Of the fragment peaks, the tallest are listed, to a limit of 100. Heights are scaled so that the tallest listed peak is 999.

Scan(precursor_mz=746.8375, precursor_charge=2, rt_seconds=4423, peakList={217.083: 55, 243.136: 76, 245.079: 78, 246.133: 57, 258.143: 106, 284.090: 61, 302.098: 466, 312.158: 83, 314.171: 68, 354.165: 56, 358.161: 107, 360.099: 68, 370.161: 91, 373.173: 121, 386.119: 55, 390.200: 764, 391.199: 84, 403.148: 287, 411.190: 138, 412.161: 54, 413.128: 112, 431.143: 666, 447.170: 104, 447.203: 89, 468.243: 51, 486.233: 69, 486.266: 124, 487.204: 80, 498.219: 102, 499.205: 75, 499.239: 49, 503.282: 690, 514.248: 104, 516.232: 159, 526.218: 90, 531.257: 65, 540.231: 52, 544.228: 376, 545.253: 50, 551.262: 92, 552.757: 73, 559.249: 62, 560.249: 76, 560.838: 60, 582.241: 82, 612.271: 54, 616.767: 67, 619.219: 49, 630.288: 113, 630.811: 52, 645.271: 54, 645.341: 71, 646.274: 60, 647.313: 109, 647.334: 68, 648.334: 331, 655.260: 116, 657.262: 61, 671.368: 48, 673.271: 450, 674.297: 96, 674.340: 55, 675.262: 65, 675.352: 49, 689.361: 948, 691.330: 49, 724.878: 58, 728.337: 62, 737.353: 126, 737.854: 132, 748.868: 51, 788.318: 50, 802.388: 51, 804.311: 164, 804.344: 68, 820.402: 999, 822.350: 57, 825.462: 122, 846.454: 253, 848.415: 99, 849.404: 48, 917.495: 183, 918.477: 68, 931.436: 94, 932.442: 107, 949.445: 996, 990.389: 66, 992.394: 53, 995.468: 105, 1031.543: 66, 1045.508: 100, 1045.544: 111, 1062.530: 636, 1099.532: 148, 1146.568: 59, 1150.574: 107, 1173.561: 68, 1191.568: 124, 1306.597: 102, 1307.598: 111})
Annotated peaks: 390.200 y3, 503.282 y4, 689.361 y5, 820.402 y6, 949.445 y7, 1062.530 y8, 1191.568 y9, 1306.597 y10, 302.098 b3, 431.143 b4, 544.228 b5, 673.271 b6, 804.311 b7, 990.389 b8, 258.143 y2-18, 373.173 y3-17, 802.388 y6-18, 931.436 y7-18, 1045.508 y8-17, 1173.561 y9-18, 284.090 b3-18, 413.128 b4-18, 526.218 b5-18, 655.260 b6-18, 403.148 a4, 516.232 a5, 645.271 a6, 217.083 internal DE-28, 243.136 internal EL, 245.079 internal DE, 358.161 internal DEL, 447.170 internal EMW, 487.204 internal DELE, 545.253 internal MWIN, 932.442 y7-18 M+1, 1307.598 y10 M+1
Suggested sequence: DADELEMWINEK (almost certain)
Mods: none; Elemental formula: C64H97N15O24S; Precursor mass error: +3.5 ppm; Explained intensity: 64%; Neutral mass: 1491.660 Da
Likely co-fragmented peptide: SLFNNAVPVMWSK (2+), giving 551.262 y4, 647.313 b6, 846.454 y7, 917.495 y8

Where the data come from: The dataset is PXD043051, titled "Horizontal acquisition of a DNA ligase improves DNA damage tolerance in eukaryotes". organism=Adineta vaga. Conditions of this sample: material: whole animal soluble protein extract. enzyme=trypsin. Spectrometer: timsTOF Pro.